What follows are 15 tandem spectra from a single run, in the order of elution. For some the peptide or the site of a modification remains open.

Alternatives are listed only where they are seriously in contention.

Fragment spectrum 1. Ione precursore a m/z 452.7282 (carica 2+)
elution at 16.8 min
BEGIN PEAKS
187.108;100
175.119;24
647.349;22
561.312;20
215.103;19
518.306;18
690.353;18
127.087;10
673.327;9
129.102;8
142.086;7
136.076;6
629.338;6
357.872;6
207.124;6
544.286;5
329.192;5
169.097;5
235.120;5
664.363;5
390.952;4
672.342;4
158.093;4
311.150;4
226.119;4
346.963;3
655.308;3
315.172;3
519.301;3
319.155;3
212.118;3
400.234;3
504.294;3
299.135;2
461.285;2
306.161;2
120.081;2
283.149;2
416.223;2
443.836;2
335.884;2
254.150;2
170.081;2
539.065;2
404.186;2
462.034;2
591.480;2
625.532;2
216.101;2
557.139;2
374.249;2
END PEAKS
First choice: DVEGSAK[+43.0058]R
Match confidence: fairly high
Error: +0.9 ppm; Organism: Salpingoeca rosetta; Observed mass: 903.442 Da; Order not fixed by the main ion series: D1-V2, S5-K7
Peaks accounted for: 175.119 (y1), 504.294 (y4), 561.312 (y5), 690.353 (y6), 215.103 (b2), 158.093 (y1-17), 329.192 (y2-17), 400.234 (y3-17), 544.286 (y5-17), 672.342 (y6-18), 673.327 (y6-17), 187.108 (a2)

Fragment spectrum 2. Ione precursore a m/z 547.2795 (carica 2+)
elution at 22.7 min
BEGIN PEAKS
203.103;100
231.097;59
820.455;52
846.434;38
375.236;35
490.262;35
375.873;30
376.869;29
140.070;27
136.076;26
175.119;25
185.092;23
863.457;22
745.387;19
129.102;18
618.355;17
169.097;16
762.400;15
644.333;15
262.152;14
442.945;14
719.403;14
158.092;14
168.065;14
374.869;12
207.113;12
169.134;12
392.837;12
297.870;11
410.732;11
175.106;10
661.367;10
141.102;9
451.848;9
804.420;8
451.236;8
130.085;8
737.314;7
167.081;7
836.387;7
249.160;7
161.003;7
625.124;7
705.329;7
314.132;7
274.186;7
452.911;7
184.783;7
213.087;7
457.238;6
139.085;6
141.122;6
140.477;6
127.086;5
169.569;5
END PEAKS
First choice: TETTK[+43.0058]DLSR
Match confidence: fairly high
Error: +3.0 ppm; Organism: Salpingoeca rosetta; Observed mass: 1092.544 Da; Order not fixed by the main ion series: T1-E2
Peaks accounted for: 175.119 (y1), 262.152 (y2), 375.236 (y3), 490.262 (y4), 661.367 (y5), 762.400 (y6), 863.457 (y7), 231.097 (b2), 158.092 (y1-17), 644.333 (y5-17), 745.387 (y6-17), 846.434 (y7-17), 213.087 (b2-18), 314.132 (b3-18), 203.103 (a2)

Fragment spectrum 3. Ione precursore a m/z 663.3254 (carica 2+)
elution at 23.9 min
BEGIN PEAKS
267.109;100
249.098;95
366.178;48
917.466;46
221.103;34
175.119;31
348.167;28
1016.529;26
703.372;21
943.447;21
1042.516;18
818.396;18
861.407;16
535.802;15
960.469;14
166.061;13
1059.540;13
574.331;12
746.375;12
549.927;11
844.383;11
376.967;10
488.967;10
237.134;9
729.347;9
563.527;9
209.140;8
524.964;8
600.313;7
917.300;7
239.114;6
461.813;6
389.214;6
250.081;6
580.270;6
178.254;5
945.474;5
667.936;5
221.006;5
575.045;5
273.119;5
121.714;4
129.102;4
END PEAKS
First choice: EHVVDEGK[+43.0058]VDR
Match confidence: low
Observed mass: 1324.636 Da
Peaks accounted for: 175.119 (y1), 389.214 (y3), 746.375 (y6), 861.407 (y7), 960.469 (y8), 1059.540 (y9), 267.109 (b2), 366.178 (b3), 580.270 (b5), 273.119 (y2-17), 600.313 (y5-17), 729.347 (y6-17), 844.383 (y7-17), 943.447 (y8-17), 1042.516 (y9-17), 249.098 (b2-18), 348.167 (b3-18), 239.114 (a2), 209.140 (int HV-28), 237.134 (int HV)

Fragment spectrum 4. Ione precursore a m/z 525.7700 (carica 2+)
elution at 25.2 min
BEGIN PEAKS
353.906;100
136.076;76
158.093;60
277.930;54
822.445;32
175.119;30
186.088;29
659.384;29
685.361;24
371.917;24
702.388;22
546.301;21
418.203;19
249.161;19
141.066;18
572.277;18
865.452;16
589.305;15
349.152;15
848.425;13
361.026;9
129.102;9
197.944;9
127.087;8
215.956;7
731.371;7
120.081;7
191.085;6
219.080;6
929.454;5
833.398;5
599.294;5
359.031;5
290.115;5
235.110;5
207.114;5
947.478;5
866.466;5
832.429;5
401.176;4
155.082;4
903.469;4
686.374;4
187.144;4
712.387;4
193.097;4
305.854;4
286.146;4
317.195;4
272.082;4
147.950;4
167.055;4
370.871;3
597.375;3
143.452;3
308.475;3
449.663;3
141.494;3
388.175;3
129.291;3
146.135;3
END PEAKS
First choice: NAYLK[+43.0058]NER
Match confidence: fairly high
Error: +0.0 ppm; Organism: Salpingoeca rosetta; Observed mass: 1049.525 Da; Order not fixed by the main ion series: N1-A2, N6-E7
Peaks accounted for: 175.119 (y1), 418.203 (y3), 589.305 (y4), 702.388 (y5), 865.452 (y6), 186.088 (b2), 349.152 (b3), 401.176 (y3-17), 572.277 (y4-17), 685.361 (y5-17), 848.425 (y6-17), 158.093 (a2), 207.114 (int AY-28), 235.110 (int AY), 136.076 (immonium Y)

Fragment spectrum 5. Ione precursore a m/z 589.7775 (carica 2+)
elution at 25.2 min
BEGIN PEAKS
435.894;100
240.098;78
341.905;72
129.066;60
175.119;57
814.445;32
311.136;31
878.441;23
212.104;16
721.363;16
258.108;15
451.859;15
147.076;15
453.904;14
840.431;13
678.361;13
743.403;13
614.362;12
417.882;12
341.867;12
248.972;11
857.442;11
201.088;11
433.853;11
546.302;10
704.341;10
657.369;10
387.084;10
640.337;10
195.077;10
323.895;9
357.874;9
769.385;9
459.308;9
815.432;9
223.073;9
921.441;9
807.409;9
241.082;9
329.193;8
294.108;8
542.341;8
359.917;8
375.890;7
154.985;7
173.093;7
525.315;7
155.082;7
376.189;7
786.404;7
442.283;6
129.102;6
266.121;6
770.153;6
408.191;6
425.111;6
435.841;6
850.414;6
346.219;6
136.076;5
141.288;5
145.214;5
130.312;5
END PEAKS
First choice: EQAEDM[+15.9949]LK[+43.0058]R
Match confidence: fairly high
Error: +0.6 ppm; Organism: Salpingoeca rosetta; Observed mass: 1177.540 Da; Order not fixed by the main ion series: E1-Q2, D5-M6
Peaks accounted for: 175.119 (y1), 346.219 (y2), 459.308 (y3), 721.363 (y5), 850.414 (y6), 921.441 (y7), 258.108 (b2), 329.193 (y2-17), 442.283 (y3-17), 542.341 (y4-64), 657.369 (y5-64), 704.341 (y5-17), 857.442 (y7-64), 240.098 (b2-18), 241.082 (b2-17), 311.136 (b3-18)

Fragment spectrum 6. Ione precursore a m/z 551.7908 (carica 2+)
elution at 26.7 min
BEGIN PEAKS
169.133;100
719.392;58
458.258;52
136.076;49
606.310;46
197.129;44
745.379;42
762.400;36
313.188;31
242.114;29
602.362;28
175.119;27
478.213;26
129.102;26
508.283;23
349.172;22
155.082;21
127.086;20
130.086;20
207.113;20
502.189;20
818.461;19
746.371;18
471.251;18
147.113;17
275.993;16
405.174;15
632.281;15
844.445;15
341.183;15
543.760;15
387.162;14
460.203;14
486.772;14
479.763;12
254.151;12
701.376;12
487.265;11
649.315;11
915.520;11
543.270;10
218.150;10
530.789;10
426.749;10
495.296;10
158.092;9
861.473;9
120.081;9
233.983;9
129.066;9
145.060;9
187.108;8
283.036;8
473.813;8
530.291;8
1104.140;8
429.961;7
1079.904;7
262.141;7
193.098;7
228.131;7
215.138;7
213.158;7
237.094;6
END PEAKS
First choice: SGPVLK[+43.0058]ESDK
Match confidence: fairly high
Error: +0.4 ppm; Organism: Salpingoeca rosetta; Observed mass: 1101.567 Da; Order not fixed by the main ion series: none
Peaks accounted for: 147.113 (y1), 262.141 (y2), 349.172 (y3), 478.213 (y4), 649.315 (y5), 762.400 (y6), 861.473 (y7), 479.763 (y8(2+)), 508.283 (y9(2+)), 145.060 (b2), 242.114 (b3), 341.183 (b4), 313.188 (b6(2+)), 129.102 (y1-18), 130.086 (y1-17), 460.203 (y4-18), 632.281 (y5-17), 745.379 (y6-17), 844.445 (y7-17), 471.251 (y8-17(2+)), 543.270 (precursor-17(2+)), 254.151 (int GPV)

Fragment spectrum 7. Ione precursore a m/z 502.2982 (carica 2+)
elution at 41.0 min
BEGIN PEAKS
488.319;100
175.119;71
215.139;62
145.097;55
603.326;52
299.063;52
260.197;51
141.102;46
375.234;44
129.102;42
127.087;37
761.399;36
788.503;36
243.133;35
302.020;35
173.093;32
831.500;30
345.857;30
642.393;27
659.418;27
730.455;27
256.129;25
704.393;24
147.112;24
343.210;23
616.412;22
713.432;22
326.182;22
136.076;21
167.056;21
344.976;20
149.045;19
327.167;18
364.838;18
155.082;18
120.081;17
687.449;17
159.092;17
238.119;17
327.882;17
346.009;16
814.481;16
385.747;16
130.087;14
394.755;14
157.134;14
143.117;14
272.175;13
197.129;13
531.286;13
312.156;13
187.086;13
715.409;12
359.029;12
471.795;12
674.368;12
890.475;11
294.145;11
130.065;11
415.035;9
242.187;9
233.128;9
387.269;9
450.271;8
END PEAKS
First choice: ATTAK[+43.0058]LSLR
Match confidence: fairly high
Error: -0.3 ppm; Organism: Salpingoeca rosetta; Observed mass: 1002.582 Da; Order not fixed by the main ion series: A1-T2, S7-L8
Peaks accounted for: 175.119 (y1), 375.234 (y3), 488.319 (y4), 659.418 (y5), 730.455 (y6), 831.500 (y7), 173.093 (b2), 642.393 (y5-17), 713.432 (y6-17), 814.481 (y7-17), 155.082 (b2-18), 256.129 (b3-18), 327.167 (b4-18), 145.097 (a2)

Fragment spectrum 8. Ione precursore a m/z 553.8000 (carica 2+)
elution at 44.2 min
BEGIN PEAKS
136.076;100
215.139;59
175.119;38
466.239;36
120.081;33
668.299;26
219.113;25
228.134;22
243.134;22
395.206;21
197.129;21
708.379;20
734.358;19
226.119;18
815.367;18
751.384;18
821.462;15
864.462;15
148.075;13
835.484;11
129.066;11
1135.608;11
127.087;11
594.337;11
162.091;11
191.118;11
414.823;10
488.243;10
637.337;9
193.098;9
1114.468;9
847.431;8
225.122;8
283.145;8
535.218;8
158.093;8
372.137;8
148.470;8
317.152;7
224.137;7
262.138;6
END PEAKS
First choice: ELINK[+43.0058]AGYR
Match confidence: fairly high
Error: -2.3 ppm; Organism: Salpingoeca rosetta; Observed mass: 1105.585 Da; Order not fixed by the main ion series: E1-L2, G7-Y8
Peaks accounted for: 175.119 (y1), 395.206 (y3), 466.239 (y4), 637.337 (y5), 751.384 (y6), 864.462 (y7), 243.134 (b2), 158.093 (y1-17), 734.358 (y6-17), 847.431 (y7-17), 225.122 (b2-18), 215.139 (a2), 129.066 (int AG), 228.134 (int IN), 136.076 (immonium Y)

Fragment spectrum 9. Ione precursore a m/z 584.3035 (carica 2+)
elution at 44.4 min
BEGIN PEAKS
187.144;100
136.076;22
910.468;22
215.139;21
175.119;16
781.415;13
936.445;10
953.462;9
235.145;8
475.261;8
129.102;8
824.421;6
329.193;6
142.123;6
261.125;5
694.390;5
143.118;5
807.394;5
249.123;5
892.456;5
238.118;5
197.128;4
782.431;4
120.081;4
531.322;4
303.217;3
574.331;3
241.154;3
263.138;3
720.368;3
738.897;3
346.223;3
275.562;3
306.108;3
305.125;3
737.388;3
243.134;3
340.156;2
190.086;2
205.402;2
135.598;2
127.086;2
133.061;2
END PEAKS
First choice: TIESYVEK[+43.0058]R
Match confidence: fairly high
Error: -0.6 ppm; Organism: Salpingoeca rosetta; Observed mass: 1166.592 Da; Order not fixed by the main ion series: T1-I2
Peaks accounted for: 175.119 (y1), 346.223 (y2), 475.261 (y3), 574.331 (y4), 737.388 (y5), 824.421 (y6), 953.462 (y7), 215.139 (b2), 329.193 (y2-17), 720.368 (y5-17), 807.394 (y6-17), 936.445 (y7-17), 197.128 (b2-18), 187.144 (a2), 235.145 (int YV-28), 243.134 (int IE), 263.138 (int YV), 136.076 (immonium Y)

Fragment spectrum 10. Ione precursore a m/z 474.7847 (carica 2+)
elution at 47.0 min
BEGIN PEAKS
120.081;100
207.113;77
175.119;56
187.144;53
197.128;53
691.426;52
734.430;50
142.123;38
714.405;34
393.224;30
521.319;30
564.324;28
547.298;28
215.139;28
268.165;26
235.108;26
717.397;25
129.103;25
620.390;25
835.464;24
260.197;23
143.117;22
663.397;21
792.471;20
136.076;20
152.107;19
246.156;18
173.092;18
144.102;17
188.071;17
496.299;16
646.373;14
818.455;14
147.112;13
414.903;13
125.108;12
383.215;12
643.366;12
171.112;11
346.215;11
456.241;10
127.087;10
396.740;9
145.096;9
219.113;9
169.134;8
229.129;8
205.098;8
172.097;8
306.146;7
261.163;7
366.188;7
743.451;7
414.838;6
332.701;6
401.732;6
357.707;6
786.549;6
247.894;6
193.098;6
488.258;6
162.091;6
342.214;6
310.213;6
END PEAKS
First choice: none found
Observed mass: 947.555 Da

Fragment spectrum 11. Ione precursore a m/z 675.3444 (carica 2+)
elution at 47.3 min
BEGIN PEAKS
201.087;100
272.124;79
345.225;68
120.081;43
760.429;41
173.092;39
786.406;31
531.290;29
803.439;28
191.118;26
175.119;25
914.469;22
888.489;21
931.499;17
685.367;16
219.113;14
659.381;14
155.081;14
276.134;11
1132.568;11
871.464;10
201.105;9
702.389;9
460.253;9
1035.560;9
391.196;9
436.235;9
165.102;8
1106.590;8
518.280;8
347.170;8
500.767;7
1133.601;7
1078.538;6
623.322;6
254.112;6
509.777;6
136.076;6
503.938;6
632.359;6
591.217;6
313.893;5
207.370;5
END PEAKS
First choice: AEAFQTK[+43.0058]ADGLR
Match confidence: fairly high
Error: +0.5 ppm; Organism: Salpingoeca rosetta; Observed mass: 1348.674 Da; Order not fixed by the main ion series: A1-E2, G10-L11
Peaks accounted for: 175.119 (y1), 345.225 (y3), 460.253 (y4), 531.290 (y5), 702.389 (y6), 803.439 (y7), 931.499 (y8), 201.087 (b2), 272.124 (b3), 685.367 (y6-17), 786.406 (y7-17), 914.469 (y8-17), 1132.568 (y10-17), 254.112 (b3-18), 173.092 (a2), 191.118 (int AF-28), 219.113 (int AF), 276.134 (int FQ), 347.170 (int AFQ), 120.081 (immonium F)

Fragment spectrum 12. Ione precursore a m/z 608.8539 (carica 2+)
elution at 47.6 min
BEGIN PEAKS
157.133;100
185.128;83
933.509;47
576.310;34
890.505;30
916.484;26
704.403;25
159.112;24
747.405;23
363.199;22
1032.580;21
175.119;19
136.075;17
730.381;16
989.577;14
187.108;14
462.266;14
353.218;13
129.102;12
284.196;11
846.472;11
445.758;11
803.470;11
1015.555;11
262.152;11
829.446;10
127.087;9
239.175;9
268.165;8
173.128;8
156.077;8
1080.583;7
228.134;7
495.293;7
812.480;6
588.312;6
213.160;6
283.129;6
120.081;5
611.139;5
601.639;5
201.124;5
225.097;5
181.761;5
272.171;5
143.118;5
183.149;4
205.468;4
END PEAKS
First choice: AIVSVK[+43.0058]NVTSR
Match confidence: fairly high
Error: -0.2 ppm; Organism: Salpingoeca rosetta; Observed mass: 1215.693 Da; Order not fixed by the main ion series: A1-I2
Peaks accounted for: 175.119 (y1), 262.152 (y2), 363.199 (y3), 462.266 (y4), 576.310 (y5), 747.405 (y6), 846.472 (y7), 933.509 (y8), 1032.580 (y9), 185.128 (b2), 284.196 (b3), 730.381 (y6-17), 829.446 (y7-17), 916.484 (y8-17), 1015.555 (y9-17), 353.218 (b4-18), 157.133 (a2), 159.112 (int VS-28), 173.128 (int VT-28), 187.108 (int VS), 201.124 (int VT), 213.160 (int IV)

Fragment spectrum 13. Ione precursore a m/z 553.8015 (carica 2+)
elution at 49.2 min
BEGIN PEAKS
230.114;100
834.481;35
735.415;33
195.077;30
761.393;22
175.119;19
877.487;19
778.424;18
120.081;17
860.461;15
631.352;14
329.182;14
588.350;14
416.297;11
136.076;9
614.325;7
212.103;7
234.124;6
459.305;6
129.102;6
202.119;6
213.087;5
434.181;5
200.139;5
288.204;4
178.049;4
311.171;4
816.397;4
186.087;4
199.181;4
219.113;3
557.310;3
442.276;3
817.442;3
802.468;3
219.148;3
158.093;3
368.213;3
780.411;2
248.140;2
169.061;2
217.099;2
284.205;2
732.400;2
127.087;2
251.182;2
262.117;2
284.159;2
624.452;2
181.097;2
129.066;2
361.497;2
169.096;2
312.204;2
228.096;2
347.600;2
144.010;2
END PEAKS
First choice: TQVFGDK[+43.0058]LR
Match confidence: fairly high
Error: +0.4 ppm; Organism: Salpingoeca rosetta; Observed mass: 1105.588 Da; Order not fixed by the main ion series: T1-Q2, G5-D6
Peaks accounted for: 175.119 (y1), 288.204 (y2), 459.305 (y3), 631.352 (y5), 778.424 (y6), 877.487 (y7), 230.114 (b2), 329.182 (b3), 158.093 (y1-17), 442.276 (y3-17), 557.310 (y4-17), 614.325 (y5-17), 761.393 (y6-17), 860.461 (y7-17), 212.103 (b2-18), 213.087 (b2-17), 311.171 (b3-18), 202.119 (a2), 120.081 (immonium F)

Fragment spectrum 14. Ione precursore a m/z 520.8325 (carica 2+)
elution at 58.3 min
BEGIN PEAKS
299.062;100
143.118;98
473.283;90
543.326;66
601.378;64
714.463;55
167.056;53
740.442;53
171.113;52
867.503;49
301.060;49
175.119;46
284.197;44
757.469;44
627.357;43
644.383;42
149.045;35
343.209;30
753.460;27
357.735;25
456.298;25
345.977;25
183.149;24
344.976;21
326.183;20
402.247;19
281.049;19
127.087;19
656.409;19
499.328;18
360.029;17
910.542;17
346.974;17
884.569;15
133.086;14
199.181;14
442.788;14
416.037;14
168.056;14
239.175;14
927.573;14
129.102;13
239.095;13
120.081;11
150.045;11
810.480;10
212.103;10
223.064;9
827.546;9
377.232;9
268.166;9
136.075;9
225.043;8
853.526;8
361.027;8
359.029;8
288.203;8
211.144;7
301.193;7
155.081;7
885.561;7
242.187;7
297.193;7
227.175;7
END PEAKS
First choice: unknown
Observed mass: 1039.650 Da

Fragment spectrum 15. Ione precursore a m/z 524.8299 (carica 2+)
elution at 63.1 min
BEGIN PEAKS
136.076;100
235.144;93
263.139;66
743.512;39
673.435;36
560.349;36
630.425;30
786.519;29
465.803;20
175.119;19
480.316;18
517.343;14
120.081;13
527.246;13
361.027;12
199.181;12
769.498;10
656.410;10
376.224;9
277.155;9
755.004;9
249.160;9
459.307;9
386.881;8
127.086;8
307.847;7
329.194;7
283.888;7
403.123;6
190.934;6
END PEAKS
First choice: VYLLTLK[+43.0058]R
Match confidence: fairly high
Error: +1.1 ppm; Organism: Salpingoeca rosetta; Observed mass: 1047.645 Da; Order not fixed by the main ion series: V1-Y2, L6-K7
Peaks accounted for: 175.119 (y1), 459.307 (y3), 560.349 (y4), 673.435 (y5), 786.519 (y6), 263.139 (b2), 376.224 (b3), 329.194 (y2-17), 656.410 (y5-17), 769.498 (y6-17), 235.144 (a2), 249.160 (int YL-28), 277.155 (int YL), 136.076 (immonium Y)

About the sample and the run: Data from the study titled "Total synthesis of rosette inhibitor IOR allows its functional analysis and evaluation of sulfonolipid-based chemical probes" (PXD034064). Protease: trypsin.